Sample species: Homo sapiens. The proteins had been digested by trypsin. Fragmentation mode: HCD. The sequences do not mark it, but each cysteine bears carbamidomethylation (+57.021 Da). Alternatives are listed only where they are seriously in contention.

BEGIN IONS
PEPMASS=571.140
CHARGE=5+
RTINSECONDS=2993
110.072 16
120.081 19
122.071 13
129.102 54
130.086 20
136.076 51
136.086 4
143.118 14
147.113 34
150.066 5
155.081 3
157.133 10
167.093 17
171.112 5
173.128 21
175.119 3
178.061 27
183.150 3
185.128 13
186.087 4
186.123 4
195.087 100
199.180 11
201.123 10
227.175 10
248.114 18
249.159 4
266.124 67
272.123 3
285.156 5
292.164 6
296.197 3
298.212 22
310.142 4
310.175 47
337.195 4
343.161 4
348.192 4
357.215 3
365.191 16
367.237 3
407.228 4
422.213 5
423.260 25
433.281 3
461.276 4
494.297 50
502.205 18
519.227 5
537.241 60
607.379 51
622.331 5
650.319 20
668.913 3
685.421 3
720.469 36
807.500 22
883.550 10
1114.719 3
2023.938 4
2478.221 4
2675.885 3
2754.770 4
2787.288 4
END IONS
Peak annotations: imm. H 110.07 | imm. F 120.08 | y1-H2O+ 129.10 | y1-NH3+ 130.09 | imm. Y 136.08 | int(AV-CO) 143.12 | y1+ 147.11 | int(PG) 155.08 | int(LA-CO) 157.13 | a2+ 167.09 | int(AV) 171.11 | int(SL-CO) 173.13 | int(LA) 185.13 | int(AN) 186.09 | b2+ 195.09 | int(LL-CO) 199.18 | int(SL) 201.12 | int(LL) 227.18 | b3-H2O+ 248.11 | b3+ 266.12 | int(VGD) 272.12 | int(VAN) 285.16 | y2-H2O+ 292.16 | int(LLA) 298.21 | y2+ 310.18 | a4+ 337.20 | int(AVGD) 343.16 | int(ALY) 348.19 | b4+ 365.19 | b5+ 422.21 | y3+ 423.26 | int(LALY) 461.28 | y4+ 494.30 | b6-H2O+ 519.23 | b6+ 537.24 | y5+ 607.38 | a7+ 622.33 | b7+ 650.32 | y6+ 720.47 | y7+ 807.50
Matches: {"GHAVGDIPGVRFKVVKVANVSLLALYK as its M+1 isotope": 0.90}
Monoisotopic mass: 2849.6644 Da | Bonds covered: 13 of 26 | Protein: Small ribosomal subunit protein uS12 (RPS23, P62266) | Taxon: Homo sapiens | Stretches of unproven order: G1-H2, P8-V20